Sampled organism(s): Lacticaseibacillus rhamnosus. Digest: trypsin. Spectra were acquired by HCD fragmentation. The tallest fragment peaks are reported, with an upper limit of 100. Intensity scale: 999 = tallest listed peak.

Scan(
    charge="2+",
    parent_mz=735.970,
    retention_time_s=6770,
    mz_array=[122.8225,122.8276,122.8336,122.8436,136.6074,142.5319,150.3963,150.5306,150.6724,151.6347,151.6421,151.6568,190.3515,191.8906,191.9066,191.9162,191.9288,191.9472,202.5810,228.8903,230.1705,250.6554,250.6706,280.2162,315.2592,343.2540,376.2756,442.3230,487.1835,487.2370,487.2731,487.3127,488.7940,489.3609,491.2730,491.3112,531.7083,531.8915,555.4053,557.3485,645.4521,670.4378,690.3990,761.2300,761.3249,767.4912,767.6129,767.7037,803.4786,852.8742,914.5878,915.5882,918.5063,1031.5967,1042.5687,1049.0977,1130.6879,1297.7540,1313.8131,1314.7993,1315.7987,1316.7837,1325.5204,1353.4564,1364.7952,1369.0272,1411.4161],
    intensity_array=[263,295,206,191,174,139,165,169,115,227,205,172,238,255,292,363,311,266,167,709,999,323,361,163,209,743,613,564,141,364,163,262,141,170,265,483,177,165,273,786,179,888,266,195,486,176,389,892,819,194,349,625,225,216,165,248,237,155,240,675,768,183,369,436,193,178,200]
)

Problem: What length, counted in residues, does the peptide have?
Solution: Length: 10 residues.

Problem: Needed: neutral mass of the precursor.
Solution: The calculation (m/z − 1.00728) × 2 returns 1469.925 Da.

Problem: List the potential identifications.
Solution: (tmt)-LVDPTAGVIK(tmt)
Probability correct: 98%

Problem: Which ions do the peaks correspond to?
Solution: 230.1705 = tag ion, 557.3485 = b3, 343.2540 = b1, 376.2756 = y1, 442.3230 = b2, 914.5878 = y7, 315.2592 = a1, 645.4521 = y4, 489.3609 = y2

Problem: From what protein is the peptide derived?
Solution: ABC-type quaternary amine transporter (HWN39_07075, A0A7Y7QFS7), residues 52 to 61; it is shared, with other genes numbering 2.

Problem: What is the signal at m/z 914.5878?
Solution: m/z: 914.5878 | Ion: y7 | Description: the last 7 residues (PTAGVIK), charge 1+